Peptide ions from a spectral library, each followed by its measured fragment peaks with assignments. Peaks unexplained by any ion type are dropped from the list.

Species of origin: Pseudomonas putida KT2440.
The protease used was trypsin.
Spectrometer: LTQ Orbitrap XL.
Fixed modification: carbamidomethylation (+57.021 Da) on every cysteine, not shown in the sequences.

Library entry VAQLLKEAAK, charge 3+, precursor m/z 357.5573
84.081 665 immonium K-NH3
86.097 558 immonium L/I
129.102 999 y1-H2O
130.086 378 y1-NH3
143.118 432 a2
147.112 568 y1
171.113 105 b2
200.103 938 internal-AQ
313.187 205 internal-AQL
418.227 91 y4
441.776 276 y8-H2O^2
442.268 599 y8-NH3^2
486.297 727 y9^2
546.324 169 y5
659.409 379 y6
772.490 443 y7
Certainty: almost certain